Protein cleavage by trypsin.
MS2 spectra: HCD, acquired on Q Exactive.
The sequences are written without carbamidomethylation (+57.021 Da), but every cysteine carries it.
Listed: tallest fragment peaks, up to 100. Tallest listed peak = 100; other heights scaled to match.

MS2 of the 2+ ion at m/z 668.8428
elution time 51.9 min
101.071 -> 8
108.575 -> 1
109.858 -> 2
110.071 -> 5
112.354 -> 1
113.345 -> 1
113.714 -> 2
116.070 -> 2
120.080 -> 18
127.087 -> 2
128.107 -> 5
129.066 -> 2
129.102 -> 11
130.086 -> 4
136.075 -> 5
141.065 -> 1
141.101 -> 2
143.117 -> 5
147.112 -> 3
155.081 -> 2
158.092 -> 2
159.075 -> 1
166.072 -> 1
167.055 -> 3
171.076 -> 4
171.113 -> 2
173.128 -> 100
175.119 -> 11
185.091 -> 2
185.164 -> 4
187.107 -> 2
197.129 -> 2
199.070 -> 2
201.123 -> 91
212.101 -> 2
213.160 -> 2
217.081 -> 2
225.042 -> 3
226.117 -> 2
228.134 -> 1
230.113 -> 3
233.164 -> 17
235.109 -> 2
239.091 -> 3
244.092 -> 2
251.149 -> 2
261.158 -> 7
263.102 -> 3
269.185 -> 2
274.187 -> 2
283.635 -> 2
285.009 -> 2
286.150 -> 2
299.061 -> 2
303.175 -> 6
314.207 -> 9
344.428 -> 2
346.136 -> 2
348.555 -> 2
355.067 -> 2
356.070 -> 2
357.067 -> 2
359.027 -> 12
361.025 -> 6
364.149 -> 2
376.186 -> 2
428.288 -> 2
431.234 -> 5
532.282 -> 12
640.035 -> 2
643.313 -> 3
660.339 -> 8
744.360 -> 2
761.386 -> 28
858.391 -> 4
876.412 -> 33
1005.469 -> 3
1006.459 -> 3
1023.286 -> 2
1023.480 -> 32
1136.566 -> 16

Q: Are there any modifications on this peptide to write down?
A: No, none to report.

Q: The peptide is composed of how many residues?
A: 11 residues long.

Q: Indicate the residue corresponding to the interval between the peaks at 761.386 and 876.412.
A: Gap: 115.026 | Match: aspartate (D) | Residue mass: 115.027

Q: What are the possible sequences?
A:
1. TVIFDTQTQQR | 0.99

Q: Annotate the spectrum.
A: 173.128 [a2] | 201.123 [b2] | 876.412 [y7] | 1023.480 [y8] | 761.386 [y6] | 120.080 [immonium F] | 233.164 [int(IF-CO)] | 1136.566 [y9] | 532.282 [y4] | 175.119 [y1] | 314.207 [b3] | 660.339 [y5] | 101.071 [immonium Q] | 261.158 [int(IF)] | 303.175 [y2] | 431.234 [y3] | 185.164 [int(VI-CO)] | 1005.469 [y8-H2O] | 263.102 [int(FD)] | 1006.459 [y8-NH3] | 230.113 [int(TQ)] | 643.313 [y5-NH3] | 286.150 [y2-NH3] | 158.092 [y1-NH3] | 744.360 [y6-NH3] | 376.186 [int(IFD)] | 213.160 [int(VI)] | 217.081 [int(DT)] | 199.070 [int(DT-H2O)] | 212.101 [int(TQ-H2O)] | 346.136 [int(FDT-H2O)] | 364.149 [int(FDT)]

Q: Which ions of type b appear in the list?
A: b2 and b3.